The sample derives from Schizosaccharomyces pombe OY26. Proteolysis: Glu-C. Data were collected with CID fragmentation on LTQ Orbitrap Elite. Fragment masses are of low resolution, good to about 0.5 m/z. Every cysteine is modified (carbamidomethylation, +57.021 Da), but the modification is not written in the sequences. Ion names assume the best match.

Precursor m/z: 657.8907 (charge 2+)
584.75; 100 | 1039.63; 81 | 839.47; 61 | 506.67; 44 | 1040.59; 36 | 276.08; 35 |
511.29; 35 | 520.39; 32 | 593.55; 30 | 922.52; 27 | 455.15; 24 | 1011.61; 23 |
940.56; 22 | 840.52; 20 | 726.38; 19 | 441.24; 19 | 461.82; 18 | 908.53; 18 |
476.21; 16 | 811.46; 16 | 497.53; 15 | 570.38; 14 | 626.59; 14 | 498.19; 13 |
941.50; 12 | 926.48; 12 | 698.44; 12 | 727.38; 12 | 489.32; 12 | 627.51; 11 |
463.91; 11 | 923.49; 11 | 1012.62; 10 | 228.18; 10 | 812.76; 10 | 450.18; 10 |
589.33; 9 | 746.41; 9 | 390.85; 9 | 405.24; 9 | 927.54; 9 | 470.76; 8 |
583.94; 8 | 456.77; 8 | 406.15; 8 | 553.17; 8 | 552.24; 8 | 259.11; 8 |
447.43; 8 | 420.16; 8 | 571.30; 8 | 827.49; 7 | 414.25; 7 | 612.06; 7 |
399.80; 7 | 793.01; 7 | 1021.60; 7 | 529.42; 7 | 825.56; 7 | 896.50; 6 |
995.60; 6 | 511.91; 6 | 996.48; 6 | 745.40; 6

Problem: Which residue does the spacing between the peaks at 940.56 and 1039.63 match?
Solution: The peaks are 99.07 apart, matching valine (V) with residue mass 99.07.

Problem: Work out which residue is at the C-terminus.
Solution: The residue is glutamate (E).

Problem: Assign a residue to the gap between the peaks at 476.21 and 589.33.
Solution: Peak-to-peak difference 113.12; matches leucine or isoleucine (L/I), residue mass 113.08.

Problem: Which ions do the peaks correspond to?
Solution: y(2) 276.08; y(4) 476.21; y(5) 589.33; y(7) 745.40; b(4) 441.24; b(5) 570.38; b(7) 726.38; b(8) 839.47; b(9) 940.56; b(9)^2 470.76; b(10) 1039.63; b(10)^2 520.39; y(2)-NH3 259.11; b(5)-H2O 552.24; b(9)-H2O 922.52; b(10)-H2O 1021.60; a(2) 228.18; a(8) 811.46; a(10) 1011.61; b(8) M+1 840.52; b(9) M+1 941.50; b(10) M+1 1040.59

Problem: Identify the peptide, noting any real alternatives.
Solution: {"RVGKEGVITVKE": 0.99}

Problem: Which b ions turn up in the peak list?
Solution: b4, b5, b7, b8, b9 and b10.